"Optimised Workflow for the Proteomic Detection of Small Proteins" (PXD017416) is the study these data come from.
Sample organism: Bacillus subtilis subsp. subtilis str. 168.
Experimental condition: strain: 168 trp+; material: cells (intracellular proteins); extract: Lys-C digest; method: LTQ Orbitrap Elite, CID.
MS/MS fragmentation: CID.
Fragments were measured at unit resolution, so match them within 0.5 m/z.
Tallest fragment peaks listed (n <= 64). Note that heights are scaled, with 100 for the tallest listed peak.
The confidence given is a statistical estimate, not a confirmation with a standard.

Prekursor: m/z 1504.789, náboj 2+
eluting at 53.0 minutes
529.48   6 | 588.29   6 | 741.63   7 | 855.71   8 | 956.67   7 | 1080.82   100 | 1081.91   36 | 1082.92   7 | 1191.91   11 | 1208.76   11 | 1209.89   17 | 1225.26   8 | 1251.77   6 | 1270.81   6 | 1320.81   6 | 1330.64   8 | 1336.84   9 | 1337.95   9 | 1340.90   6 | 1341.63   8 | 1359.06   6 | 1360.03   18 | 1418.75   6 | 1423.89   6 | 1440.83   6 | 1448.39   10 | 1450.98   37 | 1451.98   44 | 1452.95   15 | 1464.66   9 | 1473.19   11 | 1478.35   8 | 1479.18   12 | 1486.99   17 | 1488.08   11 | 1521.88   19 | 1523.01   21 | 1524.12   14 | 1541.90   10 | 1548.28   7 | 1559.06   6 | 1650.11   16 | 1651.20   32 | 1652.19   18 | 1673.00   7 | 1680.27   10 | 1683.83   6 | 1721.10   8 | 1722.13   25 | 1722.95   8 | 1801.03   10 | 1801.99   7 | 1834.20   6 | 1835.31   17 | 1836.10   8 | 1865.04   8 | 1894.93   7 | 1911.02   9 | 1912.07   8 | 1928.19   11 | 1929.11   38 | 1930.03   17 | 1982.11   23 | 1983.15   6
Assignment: NNILSQASQAM(ox)LAQ(deam)ANQQPQNVLQLLR
Confidence: about even, 55%
Other contenders: NNILSQASQAM(ox)LAQAN(deam)QQPQNVLQLLR, less likely, 15%; NNILSQASQAM(ox)LAQANQ(deam)QPQNVLQLLR, less likely, 5%
Measured neutral mass: 3007.563 Da
Ion assignments under the best match:
ion	m/z
y(9)	1080.82
b(18)	1929.11
y(12)	1450.98
y(9) iso1	1081.91
y(14)	1651.20
y(15)	1722.13
y(17)	1982.11
y(13) iso1	1523.01
y(13)	1521.88
y(14) iso1	1652.19
b(18) iso1	1930.03
y(16)	1835.31
y(10)-NH3	1191.91
y(10)	1208.76
b(17)	1801.03
b(15)-NH3	1541.90
y(11)	1336.84
y(11) iso1	1337.95
b(18)-H2O	1911.02
y(7)	855.71
y(15) iso1	1722.95
y(22)-H2O^2	1225.26
b(9)	956.67
b(17) iso1	1801.99
b(16)	1673.00
b(15)	1559.06
b(13)	1359.06
y(4)	529.48
b(12)-NH3	1270.81
b(13)-H2O	1340.90
y(17) iso1	1983.15